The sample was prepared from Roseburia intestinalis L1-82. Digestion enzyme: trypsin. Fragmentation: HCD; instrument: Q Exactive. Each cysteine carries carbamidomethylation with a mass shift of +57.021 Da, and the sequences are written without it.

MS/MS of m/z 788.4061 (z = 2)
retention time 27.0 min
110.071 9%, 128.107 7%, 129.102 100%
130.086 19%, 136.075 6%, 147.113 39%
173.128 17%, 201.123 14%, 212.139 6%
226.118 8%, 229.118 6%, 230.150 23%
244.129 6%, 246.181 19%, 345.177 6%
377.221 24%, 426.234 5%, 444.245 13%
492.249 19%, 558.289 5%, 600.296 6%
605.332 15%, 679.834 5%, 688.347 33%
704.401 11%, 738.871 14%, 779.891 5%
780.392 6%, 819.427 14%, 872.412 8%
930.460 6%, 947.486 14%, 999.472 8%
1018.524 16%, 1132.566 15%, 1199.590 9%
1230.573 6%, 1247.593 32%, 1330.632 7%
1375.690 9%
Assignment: VTKDNAQDVLDMVK (prob. 0.99)
Chemical formula: C66H114N18O24S; Calculated mass: 1574.7974 Da; Matched intensity: 94%; Bonds covered: 13 of 13; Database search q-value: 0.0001; Species: Roseburia intestinalis; Neutral mass: 1574.798 Da; Residues whose order the peaks leave open: none
What each peak is: 129.102 y1-H2O; 130.086 y1-NH3; 147.113 y1; 173.128 a2; 201.123 b2; 212.139 TK-H2O internal; 229.118 LD internal; 230.150 TK internal; 244.129 KD internal; 246.181 y2; 345.177 TKD internal; 377.221 y3; 426.234 b4-H2O; 444.245 b4; 492.249 y4; 558.289 b5; 600.296 b11++; 605.332 y5; 679.834 y12-NH3++; 688.347 y12++; 704.401 y6; 738.871 y13++; 779.891 prec-NH3++; 780.392 prec-NH3++ isotope; 819.427 y7; 872.412 b8; 930.460 y8-NH3; 947.486 y8; 1018.524 y9; 1132.566 y10; 1199.590 b11; 1230.573 y11-NH3; 1247.593 y11; 1330.632 b12; 1375.690 y12